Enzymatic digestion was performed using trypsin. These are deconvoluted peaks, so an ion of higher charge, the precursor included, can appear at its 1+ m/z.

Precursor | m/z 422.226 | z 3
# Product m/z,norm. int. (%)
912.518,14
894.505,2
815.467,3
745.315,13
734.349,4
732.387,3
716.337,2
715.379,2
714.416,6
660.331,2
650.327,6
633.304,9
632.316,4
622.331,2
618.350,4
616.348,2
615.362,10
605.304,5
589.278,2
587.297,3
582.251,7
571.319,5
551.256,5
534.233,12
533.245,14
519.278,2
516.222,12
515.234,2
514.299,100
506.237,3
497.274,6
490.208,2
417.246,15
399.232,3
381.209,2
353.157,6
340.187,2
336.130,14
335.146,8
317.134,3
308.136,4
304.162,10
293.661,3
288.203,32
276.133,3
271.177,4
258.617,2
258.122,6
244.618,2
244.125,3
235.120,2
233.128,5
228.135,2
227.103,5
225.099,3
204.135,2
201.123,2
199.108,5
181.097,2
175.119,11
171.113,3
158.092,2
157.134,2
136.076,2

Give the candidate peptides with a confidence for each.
{"QSHPTVTPEIR": "99%"}

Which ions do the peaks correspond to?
[(514.299, "y4"), (288.203, "y2"), (417.246, "y3"), (533.245, "b5-H2O"), (912.518, "y8"), (336.130, "b3-NH3"), (534.233, "b5-NH3"), (175.119, "y1"), (633.304, "b6-NH3"), (335.146, "b3-H2O"), (497.274, "y4-NH3"), (353.157, "b3"), (714.416, "y6"), (650.327, "b6"), (227.103, "internal PE"), (551.256, "b5"), (199.108, "internal PT"), (632.316, "b6-H2O"), (271.177, "y2-NH3"), (734.349, "b7-NH3"), (399.232, "y3-H2O"), (815.467, "y7"), (171.113, "internal PT-CO"), (225.099, "internal SH"), (276.133, "b5++"), (235.120, "internal HP"), (158.092, "y1-NH3"), (622.331, "a6"), (181.097, "internal PT-H2O"), (340.187, "internal PEI"), (894.505, "y8-H2O"), (201.123, "internal TV")]